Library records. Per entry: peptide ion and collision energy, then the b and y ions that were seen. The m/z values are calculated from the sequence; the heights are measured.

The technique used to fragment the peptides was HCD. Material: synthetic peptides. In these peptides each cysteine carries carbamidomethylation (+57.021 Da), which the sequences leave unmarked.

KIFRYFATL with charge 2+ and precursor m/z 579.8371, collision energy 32
[917.488 100] [y7]
[1030.572 55] [y8]
[926.525 54] [b7]
[233.150 50] [y2]
[132.102 24] [y1]
[855.488 23] [b6]
[463.766 20] [b7(2+)]
[514.290 18] [b8(2+)]
[1027.572 13] [b8]
[770.420 10] [y6]
[545.356 9] [b4]
[428.247 9] [b6(2+)]
[708.419 6] [b5]
[242.186 5] [b2]
[389.255 1] [b3]
[354.713 1] [b5(2+)]

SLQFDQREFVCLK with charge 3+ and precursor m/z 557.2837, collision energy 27
[735.364 100] [y11(2+)]
[671.335 53] [y10(2+)]
[540.287 25] [y8(2+)]
[201.123 21] [b2]
[597.800 11] [y9(2+)]
[147.113 7] [y1]
[329.182 5] [b3]
[420.228 5] [y3]
[519.296 2] [y4]
[791.906 2] [y12(2+)]
[476.250 2] [b4]
[260.197 2] [y2]

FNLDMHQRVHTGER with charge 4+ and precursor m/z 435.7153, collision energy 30
[683.326 100] [y11(2+)]
[493.581 61] [y12(3+)]
[625.812 59] [y10(2+)]
[491.762 57] [y8(2+)]
[560.292 57] [y9(2+)]
[175.119 50] [y1]
[455.886 36] [y11(3+)]
[417.544 36] [y10(3+)]
[373.864 34] [y9(3+)]
[531.595 24] [y13(3+)]
[462.231 22] [y4]
[427.733 20] [y7(2+)]
[262.119 19] [b2]
[599.290 15] [y5]
[361.183 15] [y3]
[739.868 9] [y12(2+)]
[698.358 8] [y6]
[571.282 5] [b9(2+)]
[300.148 5] [y5(2+)]

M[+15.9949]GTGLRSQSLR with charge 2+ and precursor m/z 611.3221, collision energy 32
[175.119 100] [y1]
[590.326 46] [y5]
[537.804 22] [y10(2+)]
[1047.525 19] [b10]
[205.064 19] [b2]
[934.441 13] [b9]
[288.203 10] [y2]
[847.409 8] [b8]
[719.350 7] [b7]

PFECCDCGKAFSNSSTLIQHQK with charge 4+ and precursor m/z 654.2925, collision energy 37
[412.230 100] [y3]
[653.373 88] [y5]
[540.289 76] [y4]
[147.113 65] [y1]
[766.457 62] [y6]
[867.505 62] [y7]
[245.128 57] [b2]
[374.171 49] [b3]
[275.171 49] [y2]
[809.259 38] [b6]
[613.225 28] [b10(2+)]
[383.732 27] [y6(2+)]
[954.537 20] [y8]

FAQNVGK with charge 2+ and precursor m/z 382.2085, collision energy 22
[545.304 100] [y5]
[616.341 78] [y6]
[219.113 42] [b2]
[417.246 16] [y4]
[204.134 13] [y2]
[147.113 6] [y1]
[303.203 6] [y3]
[347.171 4] [b3]
[308.674 3] [y6(2+)]
[273.156 3] [y5(2+)]
[560.283 3] [b5]
[461.214 2] [b4]

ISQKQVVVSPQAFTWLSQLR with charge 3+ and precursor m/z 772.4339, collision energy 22
[673.864 100] [y11(2+)]
[969.573 55] [b9]
[903.505 54] [y7]
[882.541 49] [b8]
[503.294 47] [y4]
[717.380 46] [y12(2+)]
[802.457 40] [y6]
[633.364 38] [b12(2+)]
[616.378 36] [y5]
[1050.573 33] [y8]
[757.422 27] [b14(2+)]
[783.472 23] [b7]
[1121.610 22] [y9]
[175.119 18] [y1]
[1346.722 15] [y11]
[288.203 14] [y2]
[597.846 13] [b11(2+)]
[441.774 11] [b8(2+)]
[907.004 11] [b16(2+)]
[416.262 10] [y3]
[485.290 10] [b9(2+)]
[684.404 10] [b6]
[561.309 9] [y9(2+)]
[1433.754 8] [y12]
[392.240 8] [b7(2+)]
[585.336 7] [b5]
[525.790 6] [y8(2+)]

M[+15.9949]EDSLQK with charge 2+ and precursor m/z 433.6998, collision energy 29
[147.113 100] [y1]
[590.314 55] [y5]
[475.287 19] [y4]
[719.357 17] [y6]
[277.085 13] [b2]

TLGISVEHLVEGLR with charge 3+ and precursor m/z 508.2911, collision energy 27
[654.867 100] [y12(2+)]
[569.814 25] [y10(2+)]
[215.139 17] [b2]
[272.160 6] [b3]
[626.356 6] [y11(2+)]
[573.336 5] [y5]
[711.409 4] [y13(2+)]
[686.420 4] [y6]
[823.478 4] [y7]
[412.243 3] [y7(2+)]
[526.298 3] [y9(2+)]
[474.267 3] [y4]
[952.521 3] [y8]
[476.764 3] [y8(2+)]
[345.224 3] [y3]
[175.119 1] [y1]
[1138.621 1] [y10]
[385.245 1] [b4]
[1051.589 1] [y9]
[288.203 1] [y2]
[419.227 1] [b8(2+)]
[837.446 1] [b8]
[475.769 1] [b9(2+)]
[472.277 1] [b5]
[343.713 1] [y6(2+)]
[287.171 1] [y5(2+)]